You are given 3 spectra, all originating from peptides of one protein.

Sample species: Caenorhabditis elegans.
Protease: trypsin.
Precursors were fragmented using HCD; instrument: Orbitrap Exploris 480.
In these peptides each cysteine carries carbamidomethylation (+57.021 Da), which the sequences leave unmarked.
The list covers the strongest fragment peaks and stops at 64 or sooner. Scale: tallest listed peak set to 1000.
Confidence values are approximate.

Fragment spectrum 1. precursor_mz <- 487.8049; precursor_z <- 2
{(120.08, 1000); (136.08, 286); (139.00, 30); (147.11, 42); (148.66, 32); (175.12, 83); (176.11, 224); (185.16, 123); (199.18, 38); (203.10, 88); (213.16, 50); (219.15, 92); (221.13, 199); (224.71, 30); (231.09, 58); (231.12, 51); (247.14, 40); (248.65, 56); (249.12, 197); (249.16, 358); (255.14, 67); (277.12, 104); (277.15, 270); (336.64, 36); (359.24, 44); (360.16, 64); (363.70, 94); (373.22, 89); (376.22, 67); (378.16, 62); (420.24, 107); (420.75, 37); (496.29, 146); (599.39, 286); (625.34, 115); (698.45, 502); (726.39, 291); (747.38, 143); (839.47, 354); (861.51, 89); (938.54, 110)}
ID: LYVILTPR [0.98]
Peak annotations: 175.12 y1; 373.22 y3; 599.39 y5; 698.45 y6; 861.51 y7; 277.15 b2; 376.22 b3; 255.14 y2-NH3; 249.16 a2; 136.08 Y immonium

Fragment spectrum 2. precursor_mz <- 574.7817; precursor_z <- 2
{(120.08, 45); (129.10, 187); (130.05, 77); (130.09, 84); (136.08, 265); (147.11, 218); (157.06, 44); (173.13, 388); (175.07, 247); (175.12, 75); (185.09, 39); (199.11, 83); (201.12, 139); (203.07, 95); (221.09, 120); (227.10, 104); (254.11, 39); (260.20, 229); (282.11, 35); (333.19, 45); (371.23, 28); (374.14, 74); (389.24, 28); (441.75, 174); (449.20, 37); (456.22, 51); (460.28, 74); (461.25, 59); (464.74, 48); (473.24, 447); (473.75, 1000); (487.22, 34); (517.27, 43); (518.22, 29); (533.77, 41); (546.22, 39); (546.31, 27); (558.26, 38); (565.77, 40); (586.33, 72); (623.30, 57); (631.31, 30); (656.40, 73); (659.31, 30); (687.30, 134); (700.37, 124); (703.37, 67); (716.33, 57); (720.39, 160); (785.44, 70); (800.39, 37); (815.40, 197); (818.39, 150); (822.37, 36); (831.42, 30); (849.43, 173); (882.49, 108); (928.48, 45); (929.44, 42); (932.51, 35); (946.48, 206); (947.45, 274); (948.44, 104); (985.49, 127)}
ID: DSPEM(ox)LAEIK [0.99]
Peak annotations: 147.11 y1; 260.20 y2; 389.24 y3; 460.28 y4; 720.39 y6; 849.43 y7; 946.48 y8; 473.75 y8++; 517.27 y9++; 203.07 b2; 129.10 y1-H2O; 130.09 y1-NH3; 371.23 y3-H2O; 656.40 y6-CH4SO; 703.37 y6-NH3; 785.44 y7-CH4SO; 831.42 y7-H2O; 882.49 y8-CH4SO; 928.48 y8-H2O; 441.75 y8-CH4SO++; 464.74 y8-H2O++; 282.11 b3-H2O; 175.07 a2; 565.77 prec-H2O++; 374.14 internal PEM(ox); 487.22 internal PEM(ox)L; 558.26 internal PEM(ox)LA; 687.30 internal PEM(ox)LAE

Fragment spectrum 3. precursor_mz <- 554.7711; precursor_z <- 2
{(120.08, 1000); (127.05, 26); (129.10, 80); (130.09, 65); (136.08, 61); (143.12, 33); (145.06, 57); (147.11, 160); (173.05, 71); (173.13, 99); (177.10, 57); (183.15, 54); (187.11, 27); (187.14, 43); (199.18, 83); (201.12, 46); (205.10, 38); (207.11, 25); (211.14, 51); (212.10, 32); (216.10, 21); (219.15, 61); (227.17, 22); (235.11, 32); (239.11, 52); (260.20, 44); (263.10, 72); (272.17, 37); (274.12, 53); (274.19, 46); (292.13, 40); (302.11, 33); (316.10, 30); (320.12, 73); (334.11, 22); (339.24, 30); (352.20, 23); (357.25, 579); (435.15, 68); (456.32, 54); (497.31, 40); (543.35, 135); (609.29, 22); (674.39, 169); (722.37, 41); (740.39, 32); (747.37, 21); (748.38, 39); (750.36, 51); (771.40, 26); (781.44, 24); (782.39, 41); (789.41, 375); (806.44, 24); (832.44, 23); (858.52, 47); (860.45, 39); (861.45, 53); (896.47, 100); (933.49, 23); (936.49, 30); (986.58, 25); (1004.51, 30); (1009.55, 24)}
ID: DGFDMSVPLK [0.99]
Peak annotations: 147.11 y1; 260.20 y2; 357.25 y3; 456.32 y4; 543.35 y5; 674.39 y6; 789.41 y7; 936.49 y8; 173.05 b2; 320.12 b3; 435.15 b4; 129.10 y1-H2O; 130.09 y1-NH3; 339.24 y3-H2O; 771.40 y7-H2O; 302.11 b3-H2O; 145.06 a2; 292.13 a3; 177.10 internal GF-CO; 183.15 internal PL-CO; 187.11 internal SV; 205.10 internal GF; 211.14 internal PL; 235.11 internal FD-CO; 263.10 internal FD; 334.11 internal DMS; 120.08 F immonium

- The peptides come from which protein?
  Centromere/kinetochore protein zw10 homolog (czw-1, Q19642).

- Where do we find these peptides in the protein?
  DSPEMLAEIK (74-83), DGFDMSVPLK (143-152), LYVILTPR (504-511).

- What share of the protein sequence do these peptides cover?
  28 of 778 amino acid residues (4%).